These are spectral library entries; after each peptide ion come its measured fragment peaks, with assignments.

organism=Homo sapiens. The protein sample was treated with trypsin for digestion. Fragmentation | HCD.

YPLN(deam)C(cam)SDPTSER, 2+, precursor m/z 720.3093
101.0712;5.0,
102.0555;9.2 <imm E>,
110.0718;22.5,
120.0809;12.4,
129.1023;26.9,
130.0865;3.6,
133.0602;3.7,
136.0663;3.6,
136.0758;74.0 <imm Y>,
137.1163;12.7,
143.1183;2.9,
147.1126;12.2,
155.1274;3.3,
157.1341;15.4,
158.0920;2.8 <y1-17>,
159.0766;2.7,
171.1125;2.6,
175.1190;27.6 <y1>,
183.1493;36.4 <int PL-28>,
185.1282;12.3,
185.1650;3.6,
199.1805;3.4,
200.1395;2.8,
201.1242;2.9,
211.1443;18.1 <int PL>,
233.1284;42.2 <a2>,
244.0961;2.9,
256.1656;3.4,
261.1234;48.4 <b2>,
266.1558;2.7,
276.0636;2.8 <int N(deam)C(cam)>,
310.1779;3.5,
326.1696;13.2 <int PLN(deam)>,
374.2062;14.0 <b3>,
391.1942;4.3 <y3>,
486.1993;4.1 <int PLN(deam)C(cam)>,
489.2374;19.1 <b4>,
572.2672;2.9 <y5-17>,
589.2942;100.0 <y5>,
590.7543;3.7,
629.7697;3.0 <y11-18^2>,
638.7783;63.5 <y11^2>,
651.3095;2.7,
688.2563;9.6 <int PLN(deam)C(cam)SD>,
703.2630;2.7,
704.3216;3.0 <y6>,
711.2975;3.6 <precursor-18^2>,
718.3475;7.8,
789.3857;3.5,
791.3510;24.5 <y7>,
811.4133;3.0,
851.3235;14.6 <b7>,
931.4526;11.2,
951.3832;47.0 <y8>,
977.3904;13.4,
1011.4523;3.0,
1023.3970;2.9,
1048.3839;3.1,
1049.3783;8.9 <y9-17>,
1066.4099;76.8 <y9>,
1179.4857;38.8 <y10>,
1183.9651;2.9,
1276.5425;8.1 <y11>,
1277.5229;2.7
ID confidence: 0.99

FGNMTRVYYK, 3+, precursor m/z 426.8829
119.0500;1.3,
120.0816;100.0 <imm F>,
127.0511;2.7,
129.1030;13.4 <y1-18>,
130.0870;11.9 <y1-17>,
132.0815;2.5,
136.0764;21.2 <imm Y>,
147.1135;13.9 <y1>,
155.0461;1.7,
170.0932;2.2,
172.0727;4.5 <int GN>,
177.1032;5.8 <a2>,
205.0983;4.8 <b2>,
218.0964;1.1,
292.1665;2.6 <y2-18>,
299.1408;2.1,
310.1776;9.8 <y2>,
389.1931;2.4,
397.7055;1.9,
415.2367;2.0 <y6^2>,
473.2420;2.9 <y3>,
480.7554;4.0 <y7^2>,
485.7473;1.2,
503.2440;1.9 <int NMTR>,
529.2660;1.2 <y8-17^2>,
537.7761;5.3 <y8^2>,
543.2520;2.3,
557.7749;4.4 <y9-17^2>,
560.2631;5.6,
566.2874;17.0 <y9^2>,
572.3110;1.2 <y4>,
602.3133;1.6,
623.3239;1.3,
631.3373;2.6,
642.3063;1.7,
651.3317;1.6,
659.3323;5.2,
683.3492;1.2,
701.3643;2.3,
711.3856;1.2 <y5-17>,
728.4178;2.0 <y5>,
737.3829;1.7,
765.3748;3.2,
777.3799;1.6,
786.3990;1.2,
794.4026;5.2,
805.3733;2.4,
806.3887;1.5,
812.4352;1.4 <y6-17>,
814.4005;1.7,
822.3967;9.9,
829.4615;5.4 <y6>,
832.4026;1.3,
900.4457;2.6,
928.4417;2.7,
940.4407;2.2,
941.4575;1.7,
957.4652;8.9,
960.5043;4.7 <y7>,
968.4359;1.7,
969.4512;1.6,
970.4749;1.1,
985.4605;8.8,
1003.4738;2.7
ID confidence: 0.99

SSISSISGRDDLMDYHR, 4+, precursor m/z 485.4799
101.0717;6.0,
102.0557;24.8,
104.0536;10.2 <imm M>,
110.0720;19.1 <imm H>,
120.0814;29.2,
128.1073;4.3,
129.0664;19.8,
129.1028;22.0,
130.0869;7.2,
136.0761;24.4 <imm Y>,
143.1185;5.2,
147.0768;49.8 <a2>,
147.1132;11.8,
155.1180;5.1,
157.0611;5.3 <b2-18>,
169.1340;9.4,
173.1290;71.1 <int SI-28>,
175.0719;35.0 <b2>,
175.1194;38.1 <y1>,
183.1135;8.2 <int SI-18>,
197.1293;4.8,
199.1810;15.8,
201.1239;22.7 <int SI>,
227.1759;10.3,
233.1648;5.2,
238.1249;7.3 <y3^2>,
242.1504;5.9,
270.1456;25.9 <b3-18>,
288.1562;7.3 <b3>,
312.1781;10.6 <y2>,
361.1576;4.8 <y5^2>,
452.7345;6.9,
454.9277;4.4,
475.2424;41.0 <y3>,
493.2328;5.2 <y12^3>,
531.2176;7.8,
557.2955;4.1 <b6-18>,
557.7950;6.6,
590.2692;31.2 <y4>,
630.3472;6.8,
639.2887;17.0 <y10^2>,
644.2993;6.7,
661.2412;7.4,
673.8002;4.6 <y11-18^2>,
674.2969;7.1 <y11-17^2>,
679.8582;6.8,
682.8057;100.0 <y11^2>,
721.3104;13.6 <y5>,
729.3936;5.3,
731.3380;6.3,
739.3469;45.0 <y12^2>,
774.3353;4.2,
774.8542;4.2,
782.8635;35.8 <y13^2>,
817.3720;4.9 <y6-17>,
817.8727;7.9 <y14-17^2>,
818.3661;17.5,
826.3798;59.8 <y14^2>,
834.3973;9.5 <y6>,
890.3692;11.1,
931.4512;8.2,
1003.4525;5.2,
1090.4860;5.0,
1177.5182;8.7
ID confidence: 0.99

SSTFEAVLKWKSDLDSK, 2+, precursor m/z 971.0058
111.1313;21.3,
111.1382;6.8,
116.9515;7.0,
120.0818;25.7 <imm F>,
129.1031;79.2 <y1-18>,
130.0867;13.7 <y1-17>,
136.0766;18.5,
138.2194;6.6,
147.1131;20.5 <y1>,
148.0899;7.1,
157.0605;7.6 <b2-18>,
175.0719;20.1 <b2>,
203.0665;11.3 <int SD>,
203.1209;9.1,
211.9265;8.2,
216.0993;9.7,
221.1278;9.5 <int TF-28>,
231.0984;53.3,
234.1463;95.9 <y2>,
240.0990;17.7,
249.1244;16.7 <int TF>,
258.1094;41.3 <b3-18>,
277.1200;17.7 <int FE>,
310.1767;22.6,
313.1535;14.4,
333.2160;9.7,
349.1725;11.5 <y3>,
363.6298;11.8,
376.1524;23.0,
405.1801;10.2 <b4-18>,
423.2644;11.6,
444.5263;48.8,
462.2579;36.2 <y4>,
469.1721;11.2,
509.9932;18.8,
532.6184;10.9,
534.2181;16.5 <b5-18>,
577.2864;11.3 <y5>,
587.2496;42.6,
605.2615;40.4 <b6-18>,
623.2712;19.4 <b6>,
646.3064;16.8 <y6-18>,
664.3149;62.1 <y6>,
686.3224;15.7,
704.3289;18.5 <b7-18>,
722.3423;24.8 <b7>,
768.4305;18.7,
792.4113;42.6 <y7>,
873.4455;13.4,
960.4771;20.9 <y8-18>,
978.4968;100.0 <y8>,
986.5332;18.2,
1106.5951;80.1 <y9>,
1107.5850;22.1,
1149.6138;21.0 <b10>,
1219.6748;72.8 <y10>,
1318.7163;21.1 <y11>,
1390.7974;21.4
ID confidence: 0.99

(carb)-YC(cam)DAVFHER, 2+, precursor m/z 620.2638
86.0970;43.9,
87.1984;5.8,
100.3061;5.2,
101.0714;7.3,
110.0717;25.4 <imm H>,
120.0806;10.4 <imm F>,
129.1023;6.8,
133.0430;39.2 <imm C(cam)>,
136.0755;100.0 <imm Y>,
161.8545;5.5,
175.1187;33.7 <y1>,
179.0815;76.8 <a1>,
181.0967;14.4,
193.3020;7.7,
201.2573;6.0,
207.0771;33.6 <b1>,
219.4973;5.9,
224.1021;9.1,
240.1344;7.4,
241.1426;5.8,
244.0815;5.4,
276.0646;23.8 <int C(cam)D>,
296.1076;6.5,
304.1626;24.1 <y2>,
305.1361;7.1,
307.1541;7.0,
321.1301;8.1,
323.1441;9.0,
324.1015;24.8,
335.1457;10.2,
337.1623;11.3,
347.1017;22.4 <int C(cam)DA>,
365.1186;6.8,
367.1057;12.8 <b2>,
379.1722;9.0,
379.7035;8.7 <y6^2>,
408.5751;6.9,
410.2018;6.4,
421.7475;7.1,
439.1298;13.3,
441.2218;50.2 <y3>,
448.7773;7.1,
465.1042;9.8,
482.1312;26.2 <b3>,
510.1646;9.0,
517.2281;49.9 <y8^2>,
523.2568;6.5,
536.1393;9.5,
562.7248;7.9,
588.2871;91.6 <y4>,
598.7655;61.0,
602.3373;38.0,
603.3494;9.1,
611.7537;26.9 <precursor-17^2>,
634.3532;6.4,
687.3543;41.2 <y5>,
739.5662;6.4,
758.3939;52.1 <y6>,
815.6390;6.5,
873.4227;79.2 <y7>,
934.4439;9.6,
944.3231;7.5,
1033.4470;55.5 <y8>,
1201.3881;6.6
ID confidence: 0.99

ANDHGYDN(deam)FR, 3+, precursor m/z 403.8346
110.0715;6.5 <imm H>,
120.0810;4.4 <imm F>,
129.1024;2.2,
131.0707;4.4,
133.0859;4.8,
136.0759;7.1 <imm Y>,
141.0663;12.7,
143.1179;2.1,
158.0927;4.6 <a2>,
169.0611;7.3 <b2-17>,
175.0972;8.1,
175.1196;12.5 <y1>,
186.0880;9.4 <b2>,
219.1104;4.5 <y3^2>,
222.6561;2.3,
223.0641;4.5,
253.0937;9.6 <int DH>,
263.1479;4.9,
276.6250;6.0 <y4^2>,
297.0837;2.7,
299.0627;2.8,
307.1222;25.6,
315.6359;26.3,
322.1879;100.0 <y2>,
327.1997;2.6,
349.1281;3.5,
351.2016;18.1,
355.6302;4.6,
367.1350;2.0 <int NDH>,
378.6334;6.9 <b7-17^2>,
387.1458;6.9 <b7^2>,
391.2084;9.9,
392.1579;4.5,
397.8343;5.0 <precursor-18^3>,
437.2148;32.1 <y3>,
454.7046;2.7,
455.1960;13.6 <y7^2>,
467.2303;12.5,
473.1815;2.1 <int DHGY>,
495.1937;6.9 <b5>,
499.5663;7.1,
499.9040;8.3,
503.7045;4.5 <y8-18^2>,
505.2426;12.0,
512.7101;28.2 <y8^2>,
543.7061;4.9,
552.2404;16.6 <y4>,
552.7031;10.2,
553.2231;2.3,
560.7310;8.0 <y9-18^2>,
561.2208;17.0 <y9-17^2>,
569.2338;8.6,
569.7330;59.0 <y9^2>,
575.2162;13.0,
588.2075;5.9,
641.2400;4.6 <b6-17>,
658.2618;2.7 <b6>,
685.2223;4.3,
702.2462;5.9,
703.2393;5.4,
756.2592;2.0 <b7-17>,
772.3286;15.7 <y6>,
773.3156;2.2,
817.2726;6.4
ID confidence: 0.99